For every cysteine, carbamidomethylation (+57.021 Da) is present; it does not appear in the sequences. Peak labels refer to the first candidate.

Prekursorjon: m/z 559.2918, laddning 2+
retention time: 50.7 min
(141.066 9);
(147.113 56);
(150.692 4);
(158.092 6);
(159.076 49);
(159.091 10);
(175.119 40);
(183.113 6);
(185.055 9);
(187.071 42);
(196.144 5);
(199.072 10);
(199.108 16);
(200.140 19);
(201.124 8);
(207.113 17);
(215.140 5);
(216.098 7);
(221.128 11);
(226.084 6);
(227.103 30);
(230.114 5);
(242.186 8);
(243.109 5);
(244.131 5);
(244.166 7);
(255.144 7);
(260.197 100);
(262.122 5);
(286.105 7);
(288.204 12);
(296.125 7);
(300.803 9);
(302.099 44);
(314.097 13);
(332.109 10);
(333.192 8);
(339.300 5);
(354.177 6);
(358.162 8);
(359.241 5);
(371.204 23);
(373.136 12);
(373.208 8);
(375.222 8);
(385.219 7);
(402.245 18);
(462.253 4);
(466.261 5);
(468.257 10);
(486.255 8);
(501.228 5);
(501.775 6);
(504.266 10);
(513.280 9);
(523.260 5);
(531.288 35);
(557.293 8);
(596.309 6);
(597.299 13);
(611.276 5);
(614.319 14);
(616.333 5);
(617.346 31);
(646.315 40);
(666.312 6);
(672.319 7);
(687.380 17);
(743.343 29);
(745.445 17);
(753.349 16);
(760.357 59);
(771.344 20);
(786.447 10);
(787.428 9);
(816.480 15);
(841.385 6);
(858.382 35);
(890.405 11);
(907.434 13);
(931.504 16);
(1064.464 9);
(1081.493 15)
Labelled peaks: y1 +K at 147.113; y2 +L at 260.197; y3 +D at 375.222; y4 +E at 504.266; y5 +L at 617.346; y6 +K at 745.445; y7 +A at 816.480; y8 +N[+0.9840] at 931.504; y8++ at 466.261; y9++ +A at 501.775; b2 +DA at 187.071; b3 +N[+0.9840] at 302.099; b4 +A at 373.136; b5 +K at 501.228; b6 +L at 614.319; b8 +ED at 858.382; y2-H2O at 242.186; y4-H2O at 486.255; b6-H2O at 596.309; a2 at 159.076; AK internal at 200.140; LED internal at 358.162
Rank 1: DAN[+0.9840]AKLEDLK
Assignment confidence: 99%
Chemical formula: C47H80N12O19 | Theoretical neutral mass: 1116.5663 Da | Error: +2.5 ppm | Explained intensity: 41% | Cleavages seen: 9 of 9 | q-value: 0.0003 | Measured neutral mass: 1116.569 Da | Order not shown by the fragments: none

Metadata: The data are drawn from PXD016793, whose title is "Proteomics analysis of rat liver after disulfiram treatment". The material is from Rattus norvegicus. Recorded for this sample: strain: Sprague-Dawley; material: liver; treatment: disulfiram; dose: 100 mg/kg body weight; medium: standard diet; time: 12 weeks. Enzyme: trypsin. Spectra from Q Exactive, fragmentation method HCD.